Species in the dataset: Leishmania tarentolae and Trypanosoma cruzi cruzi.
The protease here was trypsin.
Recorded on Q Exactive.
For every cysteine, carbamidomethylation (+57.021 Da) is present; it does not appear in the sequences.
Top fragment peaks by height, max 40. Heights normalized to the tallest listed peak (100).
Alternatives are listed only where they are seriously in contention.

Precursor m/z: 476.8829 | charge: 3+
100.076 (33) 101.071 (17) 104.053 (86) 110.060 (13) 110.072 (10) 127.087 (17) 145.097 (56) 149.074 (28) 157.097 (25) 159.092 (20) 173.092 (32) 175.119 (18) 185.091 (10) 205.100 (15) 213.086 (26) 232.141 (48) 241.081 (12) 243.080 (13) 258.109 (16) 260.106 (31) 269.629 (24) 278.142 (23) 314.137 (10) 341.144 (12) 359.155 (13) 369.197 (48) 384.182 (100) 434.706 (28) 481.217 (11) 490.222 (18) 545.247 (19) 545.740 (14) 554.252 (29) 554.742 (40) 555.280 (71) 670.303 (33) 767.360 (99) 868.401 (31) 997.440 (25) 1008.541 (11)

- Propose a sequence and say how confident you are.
  ATMQETPDWHGR
P(correct): 0.99

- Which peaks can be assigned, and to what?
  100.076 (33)[?] 101.071 (17)[immonium Q] 104.053 (86)[immonium M] 110.060 (13)[?] 110.072 (10)[immonium H] 127.087 (17)[?] 145.097 (56)[a2] 149.074 (28)[?] 157.097 (25)[?] 159.092 (20)[immonium W] 173.092 (32)[b2] 175.119 (18)[y1] 185.091 (10)[int(PD-28)] 205.100 (15)[?] 213.086 (26)[int(PD)] 232.141 (48)[y2] 241.081 (12)[?] 243.080 (13)[?] 258.109 (16)[int(QE)] 260.106 (31)[int(MQ)] 269.629 (24)[y4-17^2+] 278.142 (23)[y4^2+] 314.137 (10)[?] 341.144 (12)[int(QET-18)] 359.155 (13)[int(QET)] 369.197 (48)[y3] 384.182 (100)[y6^2+] 434.706 (28)[y7^2+] 481.217 (11)[?] 490.222 (18)[y8-18^2+] 545.247 (19)[?] 545.740 (14)[?] 554.252 (29)[y9-18^2+] 554.742 (40)[y9-17^2+] 555.280 (71)[y4] 670.303 (33)[y5] 767.360 (99)[y6] 868.401 (31)[y7] 997.440 (25)[y8] 1008.541 (11)[?]

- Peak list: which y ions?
  y1, y2, y3, y4, y5, y6, y7 and y8.

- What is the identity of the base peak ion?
  You are looking at y6^2+ at m/z 384.182, which corresponds to the last 6 residues (PDWHGR), charge 2+.